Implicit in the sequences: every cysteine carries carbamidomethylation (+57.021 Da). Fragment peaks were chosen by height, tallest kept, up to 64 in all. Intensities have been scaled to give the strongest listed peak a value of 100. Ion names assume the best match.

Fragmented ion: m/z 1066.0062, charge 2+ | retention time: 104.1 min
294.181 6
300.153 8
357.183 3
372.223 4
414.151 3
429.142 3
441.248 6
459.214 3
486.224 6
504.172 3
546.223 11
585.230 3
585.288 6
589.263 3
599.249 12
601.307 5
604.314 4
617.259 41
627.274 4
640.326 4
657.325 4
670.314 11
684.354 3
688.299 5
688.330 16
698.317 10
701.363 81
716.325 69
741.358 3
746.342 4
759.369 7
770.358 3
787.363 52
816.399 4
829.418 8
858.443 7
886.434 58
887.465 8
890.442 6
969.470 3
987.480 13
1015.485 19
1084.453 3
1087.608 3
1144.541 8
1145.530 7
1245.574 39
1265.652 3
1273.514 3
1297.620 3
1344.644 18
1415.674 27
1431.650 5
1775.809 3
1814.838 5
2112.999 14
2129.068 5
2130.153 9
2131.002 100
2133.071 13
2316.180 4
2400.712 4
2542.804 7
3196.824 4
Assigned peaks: 2131.002 -> prec | 701.363 -> y5 | 716.325 -> b7 | 886.434 -> b9 | 787.363 -> b8 | 617.259 -> b6 | 1245.574 -> b12 | 1415.674 -> y12 | 1015.485 -> y8 | 1344.644 -> y11 | 688.330 -> a7 | 987.480 -> b10 | 599.249 -> b6-H2O | 546.223 -> b5 | 698.317 -> b7-H2O | 829.418 -> y6 | 300.153 -> b3 | 1144.541 -> y9 | 858.443 -> a9 | 759.369 -> a8 | 441.248 -> y3 | 294.181 -> y2 | 1814.838 -> y16-NH3 | 604.314 -> y4 | 589.263 -> a6 | 969.470 -> b10-H2O
Leading candidate: GLEMDAVAVTEEGQPYFFK, 99%
PTMs: none | Theoretical neutral mass: 2129.9980 Da | Precursor error: -0.1 ppm | Share of listed intensity explained: 77% | Bonds covered: 14 of 18 | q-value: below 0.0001 | Source protein: Hemopexin (hpxa, A0A1S3PQV6) | Neutral mass: 2129.998 Da

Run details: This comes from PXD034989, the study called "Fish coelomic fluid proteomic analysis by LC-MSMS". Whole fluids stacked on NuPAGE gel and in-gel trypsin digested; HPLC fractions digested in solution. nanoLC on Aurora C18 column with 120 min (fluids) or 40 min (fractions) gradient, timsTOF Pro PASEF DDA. The digest was prepared with trypsin. Mass spectrometer used: timsTOF Pro.